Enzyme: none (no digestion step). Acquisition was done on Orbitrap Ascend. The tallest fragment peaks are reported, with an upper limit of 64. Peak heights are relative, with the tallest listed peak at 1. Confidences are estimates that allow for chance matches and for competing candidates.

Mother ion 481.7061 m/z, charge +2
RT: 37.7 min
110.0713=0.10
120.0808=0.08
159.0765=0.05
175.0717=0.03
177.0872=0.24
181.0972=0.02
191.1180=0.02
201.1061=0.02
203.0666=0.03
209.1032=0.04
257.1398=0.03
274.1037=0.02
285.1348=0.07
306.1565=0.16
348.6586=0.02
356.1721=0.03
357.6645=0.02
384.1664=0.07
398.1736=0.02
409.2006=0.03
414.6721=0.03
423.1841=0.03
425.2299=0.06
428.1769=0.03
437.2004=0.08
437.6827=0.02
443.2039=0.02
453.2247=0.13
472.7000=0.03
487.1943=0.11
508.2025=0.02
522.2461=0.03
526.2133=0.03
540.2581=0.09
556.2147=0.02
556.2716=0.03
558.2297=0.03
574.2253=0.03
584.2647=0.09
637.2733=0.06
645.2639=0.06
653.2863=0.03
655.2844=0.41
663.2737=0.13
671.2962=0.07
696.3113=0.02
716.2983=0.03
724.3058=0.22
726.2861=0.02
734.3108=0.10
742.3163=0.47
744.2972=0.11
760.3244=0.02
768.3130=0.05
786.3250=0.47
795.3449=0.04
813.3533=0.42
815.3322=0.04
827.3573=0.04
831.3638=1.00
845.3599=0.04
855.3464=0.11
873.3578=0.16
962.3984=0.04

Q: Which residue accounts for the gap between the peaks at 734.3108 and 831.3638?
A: Taking the difference yields 97.0530, in agreement with proline (P), residue mass 97.0528.

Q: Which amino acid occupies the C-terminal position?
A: The residue is alanine (A).

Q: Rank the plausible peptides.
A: MPAHFSDSA [0.99]

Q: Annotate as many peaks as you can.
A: 177.0872: y(2)+; 526.2133: y(5)+; 663.2737: y(6)+; 734.3108: y(7)+; 831.3638: y(8)+; 437.2004: b(4)+; 584.2647: b(5)+; 671.2962: b(6)+; 786.3250: b(7)+; 873.3578: b(8)+; 159.0765: y(2)-H2O+; 274.1037: y(3)-H2O+; 508.2025: y(5)-H2O+; 645.2639: y(6)-H2O+; 716.2983: y(7)-H2O+; 813.3533: y(8)-H2O+; 653.2863: b(6)-H2O+; 768.3130: b(7)-H2O+; 855.3464: b(8)-H2O+; 428.1769: b(8)-H2O++; 201.1061: a(2)+; 409.2006: a(4)+; 556.2716: a(5)+; 845.3599: a(8)+; 472.7000: precursor-H2O++; 962.3984: precursor+; 175.0717: SD-CO internal; 203.0666: SD internal; 209.1032: AH internal; 257.1398: HF-CO internal; 285.1348: HF internal; 306.1565: PAH internal; 356.1721: AHF internal; 443.2039: AHFS internal; 453.2247: PAHF internal; 487.1943: HFSD internal; 540.2581: PAHFS internal; 655.2844: PAHFSD internal; 110.0713: H immonium; 120.0808: F immonium

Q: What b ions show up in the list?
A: b4, b5, b6, b7 and b8.

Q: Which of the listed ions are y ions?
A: y2, y5, y6, y7 and y8.

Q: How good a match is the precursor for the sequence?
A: theoretical_mz=481.7055; error=+1.3 ppm.